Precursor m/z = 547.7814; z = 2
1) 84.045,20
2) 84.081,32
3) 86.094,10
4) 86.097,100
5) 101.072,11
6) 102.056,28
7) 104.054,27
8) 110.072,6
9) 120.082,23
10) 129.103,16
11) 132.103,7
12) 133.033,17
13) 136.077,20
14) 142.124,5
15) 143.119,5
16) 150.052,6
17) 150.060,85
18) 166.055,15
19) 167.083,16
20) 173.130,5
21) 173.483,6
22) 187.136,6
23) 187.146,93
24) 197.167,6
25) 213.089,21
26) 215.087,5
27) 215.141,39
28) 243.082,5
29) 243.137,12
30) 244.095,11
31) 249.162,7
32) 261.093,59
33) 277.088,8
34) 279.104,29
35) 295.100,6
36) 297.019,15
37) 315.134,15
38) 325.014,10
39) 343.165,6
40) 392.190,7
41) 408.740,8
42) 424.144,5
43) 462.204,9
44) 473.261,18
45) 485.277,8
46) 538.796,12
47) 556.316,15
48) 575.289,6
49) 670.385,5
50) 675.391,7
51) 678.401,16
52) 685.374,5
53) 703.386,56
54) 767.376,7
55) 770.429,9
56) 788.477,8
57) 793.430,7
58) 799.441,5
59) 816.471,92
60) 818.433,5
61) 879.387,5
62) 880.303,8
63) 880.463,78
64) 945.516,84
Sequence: KINEAFIEM - confident, 99%
Mods: none; Formula: C49H79N11O15S; Precursor mass error: +0.4 ppm; Bond coverage: 5 of 8; Organism: Homo sapiens; Measured neutral mass: 1093.548 Da; Order taken from the database: K1-E4
Fragment matches: Imm-E-H2O (84.045) | Imm-K-NH3 (84.081) | Imm-L/I (86.097) | Imm-E (102.056) | Imm-M (104.054) | Imm-F (120.082) | y1 (150.060) | int(IE-CO) (215.141) | int(IE) (243.137) | int(NE) (244.095) | y2-H2O (261.093) | y2 (279.104) | int(NEA) (315.134) | y3 (392.190) | b7²⁺ (408.740) | int(NEAF) (462.204) | b8²⁺ (473.261) | b4 (485.277) | b5 (556.316) | a6 (675.391) | b6-H2O (685.374) | b6 (703.386) | a7 (788.477) | b7-NH3 (799.441) | b7 (816.471) | b8 (945.516)

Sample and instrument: Source organism: Homo sapiens. Sample conditions: run type: fraction series; strain: SK-N-MC expressing HLA-A*02:01; material: cells; health: Ewing sarcoma; treatment: interferon gamma; dose: 100 IU/mL; time: 24 h; extract: HLA class I peptides (bb7.2 immunoprecipitation); fraction: 3. These are peptides measured without any protease digest. Data were collected with HCD fragmentation on Orbitrap Fusion.